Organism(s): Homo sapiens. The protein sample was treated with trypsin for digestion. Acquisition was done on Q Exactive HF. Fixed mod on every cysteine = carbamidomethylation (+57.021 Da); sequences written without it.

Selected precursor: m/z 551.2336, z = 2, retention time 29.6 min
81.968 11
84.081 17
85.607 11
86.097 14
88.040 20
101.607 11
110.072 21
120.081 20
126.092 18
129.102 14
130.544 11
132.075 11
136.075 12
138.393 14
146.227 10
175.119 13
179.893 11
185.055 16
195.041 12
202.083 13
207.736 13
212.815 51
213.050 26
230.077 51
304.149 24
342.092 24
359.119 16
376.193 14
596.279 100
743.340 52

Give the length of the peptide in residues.
Number of residues: 9.

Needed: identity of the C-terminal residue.
R, that is, arginine.

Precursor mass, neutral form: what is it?
Taking the proton mass 1.00728 off the m/z and then multiplying by 2 gives 1100.453 Da.

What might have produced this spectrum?
DNEFGYSNR [high, 99%]

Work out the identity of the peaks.
88.04 a1 | 120.08 imm(F) | 136.08 imm(Y) | 175.12 y1 | 202.08 a2 | 213.05 b2-NH3 | 230.08 b2 | 342.09 b3-NH3 | 359.12 b3 | 376.19 y3 | 596.28 y5 | 743.34 y6

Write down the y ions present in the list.
y1, y3, y5 and y6.

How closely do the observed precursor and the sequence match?
The m/z should be 551.2334 in theory, so the error is +0.3 ppm.

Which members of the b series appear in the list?
b2 and b3.

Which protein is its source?
Glyceraldehyde-3-phosphate dehydrogenase (GAPDH, P04406), residues 315 to 323.